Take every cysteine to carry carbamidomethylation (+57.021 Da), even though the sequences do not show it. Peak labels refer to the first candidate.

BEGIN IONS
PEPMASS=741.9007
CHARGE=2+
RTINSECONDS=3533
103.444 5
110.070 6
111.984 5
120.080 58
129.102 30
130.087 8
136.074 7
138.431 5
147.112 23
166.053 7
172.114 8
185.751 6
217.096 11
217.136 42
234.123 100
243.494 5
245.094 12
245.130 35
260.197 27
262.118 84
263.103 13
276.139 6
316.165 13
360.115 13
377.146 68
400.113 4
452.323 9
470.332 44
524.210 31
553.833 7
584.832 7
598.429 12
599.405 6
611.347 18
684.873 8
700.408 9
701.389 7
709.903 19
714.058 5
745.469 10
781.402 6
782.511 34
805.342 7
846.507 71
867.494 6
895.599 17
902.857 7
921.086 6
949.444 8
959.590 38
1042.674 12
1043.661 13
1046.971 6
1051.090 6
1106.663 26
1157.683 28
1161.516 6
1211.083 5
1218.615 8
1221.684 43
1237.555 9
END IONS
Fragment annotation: 120.080 -> Imm-F | 129.102 -> y1-H2O+ | 130.087 -> y1-NH3+ | 147.112 -> y1+ | 234.123 -> a2+ | 245.094 -> b2-NH3+ | 260.197 -> y2+ | 262.118 -> b2+ | 263.103 -> internal-FD | 360.115 -> b3-NH3+ | 377.146 -> b3+ | 452.323 -> y4-H2O+ | 470.332 -> y4+ | 524.210 -> b4+ | 553.833 -> y9++ | 598.429 -> y5+ | 611.347 -> y10++ | 684.873 -> y11++ | 709.903 -> precursor-CH4SO++ | 745.469 -> y6+ | 782.511 -> y7-CH4SO+ | 846.507 -> y7+ | 895.599 -> y8-CH4SO+ | 959.590 -> y8+ | 1106.663 -> y9+ | 1157.683 -> y10-CH4SO+ | 1221.684 -> y10+
ID: NFDFITM[Oxidation]KPILK, 99%
PTMs: oxidation on M7; Precursor mass error: -5.6 ppm; Matched intensity: 74%; Cleavages seen: 10 of 11; Source protein: Phospholipase B-like 1 (PLBD1, Q6P4A8); Position in protein: 538-549

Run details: Species sampled: Homo sapiens. Fragmentation = HCD.